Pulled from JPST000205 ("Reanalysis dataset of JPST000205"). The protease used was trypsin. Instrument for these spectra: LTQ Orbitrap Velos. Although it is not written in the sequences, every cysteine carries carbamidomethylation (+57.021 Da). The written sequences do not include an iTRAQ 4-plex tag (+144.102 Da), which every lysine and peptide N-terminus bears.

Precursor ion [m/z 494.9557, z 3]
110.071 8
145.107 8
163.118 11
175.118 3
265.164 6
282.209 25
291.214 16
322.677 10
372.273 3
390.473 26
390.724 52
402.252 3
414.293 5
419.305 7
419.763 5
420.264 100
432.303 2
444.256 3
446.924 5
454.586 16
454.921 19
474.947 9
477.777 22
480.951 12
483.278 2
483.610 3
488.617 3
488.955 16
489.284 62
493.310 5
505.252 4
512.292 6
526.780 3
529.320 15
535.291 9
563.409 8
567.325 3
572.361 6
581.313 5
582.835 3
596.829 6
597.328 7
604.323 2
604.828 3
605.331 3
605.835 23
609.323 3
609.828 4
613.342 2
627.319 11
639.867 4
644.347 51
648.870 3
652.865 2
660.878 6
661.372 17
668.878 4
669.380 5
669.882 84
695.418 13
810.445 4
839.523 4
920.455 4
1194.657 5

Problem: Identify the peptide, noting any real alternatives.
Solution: LRDDFEKK
How sure: highly likely
Lower-ranked matches: -

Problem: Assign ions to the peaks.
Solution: 145.11 = whole tag, 265.16 = b3^2, 282.21 = y2^2, 291.21 = y1, 322.68 = b4^2, 402.25 = int. EK, 414.29 = b2, 420.26 = y4^2, 477.78 = y5^2, 488.96 = prec-H2O^3, 489.28 = prec-NH3^3, 512.29 = b3-NH3, 526.78 = y6-NH3^2, 529.32 = b3, 535.29 = y6^2, 563.41 = y2, 596.83 = b7^2, 597.33 = b7^2 iso1, 604.83 = y7-NH3^2, 605.33 = y7-NH3^2 iso1, 613.34 = y7^2, 627.32 = b4-NH3, 644.35 = b4, 839.52 = y4, 920.46 = b6

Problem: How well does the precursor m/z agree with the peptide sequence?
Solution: By calculation the m/z is 494.9595, which means an error of -7.7 ppm.

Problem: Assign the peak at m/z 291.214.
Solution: Ion: y1. m/z: 291.214. Corresponds to the last residue (K), charge 1+.

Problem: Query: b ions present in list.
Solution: b2, b3, b4, b6 and b7.